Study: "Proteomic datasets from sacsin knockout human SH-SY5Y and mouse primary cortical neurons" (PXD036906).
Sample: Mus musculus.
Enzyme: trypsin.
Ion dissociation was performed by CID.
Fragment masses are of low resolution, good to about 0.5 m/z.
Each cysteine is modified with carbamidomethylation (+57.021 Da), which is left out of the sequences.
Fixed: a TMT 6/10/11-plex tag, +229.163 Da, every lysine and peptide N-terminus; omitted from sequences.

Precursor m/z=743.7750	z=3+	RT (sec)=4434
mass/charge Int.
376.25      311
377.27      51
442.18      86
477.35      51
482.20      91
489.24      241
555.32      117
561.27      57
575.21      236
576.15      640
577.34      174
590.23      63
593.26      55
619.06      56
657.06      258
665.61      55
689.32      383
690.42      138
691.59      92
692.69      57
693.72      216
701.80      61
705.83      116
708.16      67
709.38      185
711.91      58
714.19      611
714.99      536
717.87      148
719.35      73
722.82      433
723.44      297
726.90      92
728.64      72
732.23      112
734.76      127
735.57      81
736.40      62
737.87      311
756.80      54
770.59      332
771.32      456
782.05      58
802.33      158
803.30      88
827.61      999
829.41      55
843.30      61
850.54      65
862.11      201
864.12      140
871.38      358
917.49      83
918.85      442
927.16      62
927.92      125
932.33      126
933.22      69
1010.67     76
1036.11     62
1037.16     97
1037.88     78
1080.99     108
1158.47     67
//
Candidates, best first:
1. KFSAAGEYDILSIK, secure, 99%
PTMs: only the fixed ones
Elemental formula: C95[13C]12H172N19[15N]3O28
Protein: FAT atypical cadherin 1 (Fat1, A0A1L1SQU7)
Stretches of unproven order: K1-A5, G6-E7
Identified fragments:
  376.25 y1
  377.27 y1 13C
  482.20 b5++
  489.24 y2
  575.21 b7++
  576.15 y3
  577.34 y3 13C
  657.06 b8++
  689.32 y4
  690.42 y4 13C
  714.19 b9++
  737.87 precursor-H2O+++
  771.32 b10++
  802.33 y5
  803.30 y5 13C
  827.61 b11++
  862.11 b12-H2O++
  871.38 b12++
  917.49 y6
  927.92 b13++